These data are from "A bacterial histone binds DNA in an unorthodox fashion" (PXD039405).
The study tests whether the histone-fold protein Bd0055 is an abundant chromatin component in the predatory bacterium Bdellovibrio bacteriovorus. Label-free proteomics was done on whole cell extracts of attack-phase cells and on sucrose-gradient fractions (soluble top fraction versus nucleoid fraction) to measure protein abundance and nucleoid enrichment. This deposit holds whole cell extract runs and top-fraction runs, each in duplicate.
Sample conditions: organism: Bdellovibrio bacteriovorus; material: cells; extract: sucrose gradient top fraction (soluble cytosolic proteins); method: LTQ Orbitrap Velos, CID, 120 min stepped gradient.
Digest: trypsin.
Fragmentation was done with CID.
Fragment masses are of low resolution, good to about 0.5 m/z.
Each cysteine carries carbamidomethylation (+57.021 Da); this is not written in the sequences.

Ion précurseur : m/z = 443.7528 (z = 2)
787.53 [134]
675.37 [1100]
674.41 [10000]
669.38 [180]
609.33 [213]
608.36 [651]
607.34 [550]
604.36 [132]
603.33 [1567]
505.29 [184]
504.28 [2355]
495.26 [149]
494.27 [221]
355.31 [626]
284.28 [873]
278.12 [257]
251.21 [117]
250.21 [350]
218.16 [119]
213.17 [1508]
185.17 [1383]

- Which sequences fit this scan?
  VIAVGNDAK (confidence 99%)

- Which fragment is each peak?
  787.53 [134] n/a
675.37 [1100] y7 iso1
674.41 [10000] y7
669.38 [180] b7
609.33 [213] n/a
608.36 [651] n/a
607.34 [550] n/a
604.36 [132] y6 iso1
603.33 [1567] y6
505.29 [184] y5 iso1
504.28 [2355] y5
495.26 [149] n/a
494.27 [221] n/a
355.31 [626] a4
284.28 [873] b3
278.12 [257] n/a
251.21 [117] n/a
250.21 [350] n/a
218.16 [119] y2
213.17 [1508] b2
185.17 [1383] a2